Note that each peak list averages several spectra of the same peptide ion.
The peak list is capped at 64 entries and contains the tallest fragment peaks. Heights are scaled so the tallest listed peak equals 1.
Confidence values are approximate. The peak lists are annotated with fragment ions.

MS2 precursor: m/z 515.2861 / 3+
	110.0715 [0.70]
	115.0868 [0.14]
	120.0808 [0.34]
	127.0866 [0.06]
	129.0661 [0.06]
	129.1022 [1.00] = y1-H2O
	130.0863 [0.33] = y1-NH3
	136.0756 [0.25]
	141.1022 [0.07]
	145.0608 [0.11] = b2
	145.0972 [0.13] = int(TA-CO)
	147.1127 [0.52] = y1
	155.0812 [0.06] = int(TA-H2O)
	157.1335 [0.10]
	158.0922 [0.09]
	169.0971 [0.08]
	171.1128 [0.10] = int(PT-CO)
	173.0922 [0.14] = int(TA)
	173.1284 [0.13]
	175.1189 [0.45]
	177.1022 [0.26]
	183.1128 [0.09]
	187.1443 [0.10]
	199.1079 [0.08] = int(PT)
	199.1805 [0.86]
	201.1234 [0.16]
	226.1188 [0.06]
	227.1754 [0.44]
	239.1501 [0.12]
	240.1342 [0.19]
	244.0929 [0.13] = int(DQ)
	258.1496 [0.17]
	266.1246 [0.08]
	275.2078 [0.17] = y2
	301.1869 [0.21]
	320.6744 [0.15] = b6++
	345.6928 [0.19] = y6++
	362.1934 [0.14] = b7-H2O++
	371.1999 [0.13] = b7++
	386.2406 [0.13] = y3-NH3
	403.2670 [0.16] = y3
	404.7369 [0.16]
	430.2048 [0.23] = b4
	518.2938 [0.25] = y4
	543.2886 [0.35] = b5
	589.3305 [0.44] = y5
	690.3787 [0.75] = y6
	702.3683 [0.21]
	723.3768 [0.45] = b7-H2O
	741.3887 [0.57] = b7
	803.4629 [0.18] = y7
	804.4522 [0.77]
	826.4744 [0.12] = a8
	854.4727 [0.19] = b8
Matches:
* SGERLPTLTADQKK | secure
Explained intensity: 53%
Bond coverage: 11 of 13
Organism: Escherichia coli
Stretches of unproven order: S1-G2, E3-R4

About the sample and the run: Sample: Escherichia coli. How were the ions fragmented? By HCD.